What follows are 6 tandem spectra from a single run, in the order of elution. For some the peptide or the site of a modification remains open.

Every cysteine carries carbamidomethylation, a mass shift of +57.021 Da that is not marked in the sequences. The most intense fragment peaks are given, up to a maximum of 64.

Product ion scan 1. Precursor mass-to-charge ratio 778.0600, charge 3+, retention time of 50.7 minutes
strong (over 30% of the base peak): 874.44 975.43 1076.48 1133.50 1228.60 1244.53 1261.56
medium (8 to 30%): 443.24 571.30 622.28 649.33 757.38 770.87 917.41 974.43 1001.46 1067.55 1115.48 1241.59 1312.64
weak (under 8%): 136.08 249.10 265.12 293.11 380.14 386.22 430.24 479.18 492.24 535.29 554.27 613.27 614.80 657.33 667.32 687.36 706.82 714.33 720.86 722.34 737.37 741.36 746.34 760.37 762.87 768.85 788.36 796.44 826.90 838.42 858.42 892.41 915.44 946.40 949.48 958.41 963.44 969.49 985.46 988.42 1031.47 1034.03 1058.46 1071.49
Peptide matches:
1. QHMIGPKPGAGQQQPQGGPGSFK [60%]
Neutral mass: 2331.158 Da
Annotated peaks:
* 249.10 = b2-NH3
* 380.14 = b3-NH3
* 492.24 = b4-H2O
* 535.29 = y5
* 649.33 = y7
* 657.33 = b13-NH3^2
* 720.86 = b14-H2O^2
* 760.37 = y8-NH3
* 770.87 = y16^2
* 874.44 = y9
* 985.46 = y10-NH3
* 1034.03 = y21^2
* 1241.59 = y12-NH3
Likely also present: YEQGTGCWQGPNR, charge 2, m/z 776.84; its peaks: b2 293.11, y3 386.22, y4 443.24, y5 571.30, y6 757.38, y7 917.41, y8 974.43

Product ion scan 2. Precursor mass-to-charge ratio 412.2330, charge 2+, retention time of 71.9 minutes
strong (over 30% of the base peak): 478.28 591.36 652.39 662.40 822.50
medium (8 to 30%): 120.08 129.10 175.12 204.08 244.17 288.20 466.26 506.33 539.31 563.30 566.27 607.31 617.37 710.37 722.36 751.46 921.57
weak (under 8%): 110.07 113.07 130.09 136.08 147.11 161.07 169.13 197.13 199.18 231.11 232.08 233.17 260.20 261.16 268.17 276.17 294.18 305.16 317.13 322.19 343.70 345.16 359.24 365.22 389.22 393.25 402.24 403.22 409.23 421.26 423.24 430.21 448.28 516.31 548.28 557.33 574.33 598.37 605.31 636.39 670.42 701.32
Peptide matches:
1. IFDLTSK [90%]
Formula: C38H62N8O12; Mass error: +3.3 ppm; Neutral mass: 822.451 Da
Annotated peaks:
* 120.08 = imm. F
* 129.10 = y1-H2O
* 130.09 = y1-NH3
* 147.11 = y1
* 233.17 = a2
* 261.16 = b2
* 448.28 = y4
* 563.30 = y5
* 710.37 = y6
Likely also present: CALGVFR, charge 2, m/z 411.72; its peaks: y1 175.12, b2 232.08, y2 322.19, b3 345.16, y3 421.26, y4 478.28, y5 591.36, y6 662.40

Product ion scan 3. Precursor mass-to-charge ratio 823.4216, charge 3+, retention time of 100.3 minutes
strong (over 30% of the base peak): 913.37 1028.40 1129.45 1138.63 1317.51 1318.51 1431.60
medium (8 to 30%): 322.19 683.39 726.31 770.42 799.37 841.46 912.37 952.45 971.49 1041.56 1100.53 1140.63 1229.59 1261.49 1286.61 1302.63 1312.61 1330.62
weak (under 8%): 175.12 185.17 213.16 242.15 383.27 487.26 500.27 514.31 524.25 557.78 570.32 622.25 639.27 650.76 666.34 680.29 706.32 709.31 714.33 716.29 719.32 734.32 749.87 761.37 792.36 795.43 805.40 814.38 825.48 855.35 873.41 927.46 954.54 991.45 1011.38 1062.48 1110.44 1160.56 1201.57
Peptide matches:
1. FRPLPASSDEETPSLASPVGASPR [99%]
Formula: C107H170N30O37; Mass error: +3.5 ppm; Organism: Toxoplasma gondii; Neutral mass: 2467.243 Da
Annotated peaks:
* 175.12 = y1
* 487.26 = y5
* 514.31 = b4
* 683.39 = y7
* 770.42 = y8
* 805.40 = b15-H2O^2
* 841.46 = y9
* 954.54 = y10
* 971.49 = b9
* 1041.56 = y11
* 1100.53 = b10
* 1138.63 = y12
* 1229.59 = b11
* 1302.63 = a12
* 1312.61 = b12-H2O
* 1330.62 = b12

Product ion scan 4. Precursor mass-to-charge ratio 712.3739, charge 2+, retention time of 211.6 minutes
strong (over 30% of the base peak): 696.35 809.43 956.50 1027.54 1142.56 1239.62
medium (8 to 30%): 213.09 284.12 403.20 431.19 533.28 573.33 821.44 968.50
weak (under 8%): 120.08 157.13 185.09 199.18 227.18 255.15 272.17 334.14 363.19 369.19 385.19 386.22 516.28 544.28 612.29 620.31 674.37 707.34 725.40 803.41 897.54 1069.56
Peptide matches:
1. AIPDAFIYFNPR [99%]
Formula: C69H98N16O17; Mass error: +2.6 ppm; Neutral mass: 1422.733 Da
Annotated peaks:
* 120.08 = imm. F
* 157.13 = a2
* 185.09 = internal PD-CO
* 213.09 = internal PD
* 255.15 = y2-NH3
* 272.17 = y2
* 284.12 = internal PDA
* 334.14 = internal DAF
* 369.19 = y3-NH3
* 431.19 = internal PDAF
* 533.28 = y4
* 544.28 = internal PDAFI
* 620.31 = y10^2
* 696.35 = y5
* 707.34 = internal PDAFIY
* 809.43 = y6
* 956.50 = y7
* 1027.54 = y8
* 1142.56 = y9
* 1239.62 = y10

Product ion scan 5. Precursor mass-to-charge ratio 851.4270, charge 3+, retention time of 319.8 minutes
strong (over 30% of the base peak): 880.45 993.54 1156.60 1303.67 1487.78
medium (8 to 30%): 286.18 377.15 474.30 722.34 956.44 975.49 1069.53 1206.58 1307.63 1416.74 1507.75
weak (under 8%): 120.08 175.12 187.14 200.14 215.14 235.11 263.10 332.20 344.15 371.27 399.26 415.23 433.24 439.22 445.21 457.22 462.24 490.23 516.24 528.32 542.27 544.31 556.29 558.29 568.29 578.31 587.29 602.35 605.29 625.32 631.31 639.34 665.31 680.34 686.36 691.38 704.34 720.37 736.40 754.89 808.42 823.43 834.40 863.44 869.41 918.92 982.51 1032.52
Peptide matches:
1. DFNILLDDVSLTHLSFGPEYEK [99%]
Formula: C117H174N26O38; Mass error: +4.3 ppm; Organism: Toxoplasma gondii; Neutral mass: 2551.259 Da
Annotated peaks:
* 120.08 = imm. F
* 235.11 = a2
* 263.10 = b2
* 344.15 = internal LDD
* 377.15 = b3
* 439.22 = y3
* 462.24 = a4
* 490.23 = b4
* 665.31 = y5
* 704.34 = y6-H2O
* 722.34 = y6
* 869.41 = y7
* 956.44 = y8
* 975.49 = y17^2
* 1069.53 = y9
* 1206.58 = y10
* 1307.63 = y11
* 1507.75 = y13

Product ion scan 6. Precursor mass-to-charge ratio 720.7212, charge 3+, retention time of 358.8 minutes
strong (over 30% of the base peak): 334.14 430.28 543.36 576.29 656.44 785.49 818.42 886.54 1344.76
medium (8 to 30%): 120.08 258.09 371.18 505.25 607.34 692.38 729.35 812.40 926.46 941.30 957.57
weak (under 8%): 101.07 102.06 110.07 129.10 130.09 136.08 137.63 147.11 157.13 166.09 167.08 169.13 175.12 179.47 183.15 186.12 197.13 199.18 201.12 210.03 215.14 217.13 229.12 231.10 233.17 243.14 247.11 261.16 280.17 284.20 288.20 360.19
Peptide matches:
1. ADFLPCLPSTTATELLAALR [90%]
Formula: C96H158N24O30S; Mass error: +5.6 ppm; Organism: Toxoplasma gondii; Neutral mass: 2159.142 Da
Annotated peaks:
* 102.06 = imm. E
* 120.08 = imm. F
* 175.12 = y1
* 215.14 = internal EL-CO
* 231.10 = internal TE
* 233.17 = internal FL-CO
* 243.14 = internal EL
* 258.09 = internal PC
* 261.16 = internal FL
* 288.20 = y2
* 334.14 = b3
* 371.18 = internal LPC
* 430.28 = y4
* 543.36 = y5
* 656.44 = y6
* 785.49 = y7
* 886.54 = y8
* 957.57 = y9

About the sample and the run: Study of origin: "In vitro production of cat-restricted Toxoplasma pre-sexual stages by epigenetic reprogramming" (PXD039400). The study covers Homo sapiens and Toxoplasma gondii RH. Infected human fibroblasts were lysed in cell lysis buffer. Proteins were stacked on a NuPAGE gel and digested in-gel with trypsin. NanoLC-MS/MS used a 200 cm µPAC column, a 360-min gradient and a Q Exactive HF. The sample: strain: RH AP2XII-1 mAID / AP2XI-2 mAID; material: infected human foreskin fibroblast cells; genotype: AP2XII-1 and AP2XI-2 conditional double knockdown (auxin-inducible degron); treatment: indole-3-acetic acid (AP2 depletion); time: 48 h; medium: DMEM with 10% fetal bovine serum. The digesting enzyme was trypsin. Data acquired on Q Exactive HF.